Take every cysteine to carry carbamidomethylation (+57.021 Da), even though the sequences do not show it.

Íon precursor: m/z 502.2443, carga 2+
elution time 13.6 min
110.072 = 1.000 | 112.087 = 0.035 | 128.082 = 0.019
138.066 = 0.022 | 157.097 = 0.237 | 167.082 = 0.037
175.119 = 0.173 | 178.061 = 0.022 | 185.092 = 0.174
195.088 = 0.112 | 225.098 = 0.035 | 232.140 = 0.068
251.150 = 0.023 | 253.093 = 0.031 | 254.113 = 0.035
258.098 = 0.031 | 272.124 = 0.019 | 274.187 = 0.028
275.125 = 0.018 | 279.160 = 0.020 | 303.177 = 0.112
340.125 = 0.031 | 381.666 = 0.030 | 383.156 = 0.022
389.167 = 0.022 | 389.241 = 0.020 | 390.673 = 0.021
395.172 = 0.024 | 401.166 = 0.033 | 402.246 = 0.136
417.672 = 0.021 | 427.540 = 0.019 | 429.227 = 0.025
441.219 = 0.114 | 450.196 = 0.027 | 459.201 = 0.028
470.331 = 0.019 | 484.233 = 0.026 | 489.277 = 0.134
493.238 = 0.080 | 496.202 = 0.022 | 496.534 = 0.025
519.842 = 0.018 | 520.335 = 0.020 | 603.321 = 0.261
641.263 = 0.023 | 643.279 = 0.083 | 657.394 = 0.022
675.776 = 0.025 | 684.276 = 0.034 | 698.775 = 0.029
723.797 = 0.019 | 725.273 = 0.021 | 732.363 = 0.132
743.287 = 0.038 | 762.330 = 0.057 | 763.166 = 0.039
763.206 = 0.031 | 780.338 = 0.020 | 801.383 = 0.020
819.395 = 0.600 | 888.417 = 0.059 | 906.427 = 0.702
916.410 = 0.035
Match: PSSENSVAGR [0.99]
Backbone bonds with an ion: 9 of 9; Protein's organism: Homo sapiens
Explained peaks:
y9	906.427
y8	819.395
y6	603.321
a2	157.097
b2	185.092
y1	175.119
y4	402.246
y5	489.277
y7	732.363
y3	303.177
prec-18^2	493.238
y2	232.140
y9-18	888.417
b2-18	167.082
R-17 immonium	112.087
b3-18	254.113
b4	401.166
b4-18	383.156
y8-18	801.383
b3	272.124

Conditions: The sample is from Homo sapiens. The sample: strain: U2OS; material: cells; extract: SUMO-modified peptides enriched; method: Q Exactive HF, fractionated; fraction: fraction 1. Dissociation method: HCD.